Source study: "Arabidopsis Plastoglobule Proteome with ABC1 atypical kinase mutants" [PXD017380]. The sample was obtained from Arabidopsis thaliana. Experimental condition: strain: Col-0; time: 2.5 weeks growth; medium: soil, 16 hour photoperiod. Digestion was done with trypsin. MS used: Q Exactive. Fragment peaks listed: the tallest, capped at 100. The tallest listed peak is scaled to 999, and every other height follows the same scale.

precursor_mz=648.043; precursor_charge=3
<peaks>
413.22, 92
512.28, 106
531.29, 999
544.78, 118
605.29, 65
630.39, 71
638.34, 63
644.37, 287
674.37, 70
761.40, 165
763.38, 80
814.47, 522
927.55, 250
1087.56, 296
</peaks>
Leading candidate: ANNLVFLSGVLGLIPETGK
How sure: 0.90
Other possibilities: none found
Mods: none
Formula: C89H148N22O26
Monoisotopic mass: 1941.0935 Da
Backbone bonds with an ion: 6 of 18
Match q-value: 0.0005
Source protein: Reactive Intermediate Deaminase A, chloroplastic (RIDA, Q94JQ4)
Residues: 85-103
Protein's organism: Arabidopsis thaliana
Neutral mass: 1941.107 Da
Fragment ions: 531.29 is y5, 814.47 is y8, 644.37 is y6, 927.55 is y9, 512.28 is b5, 413.22 is b4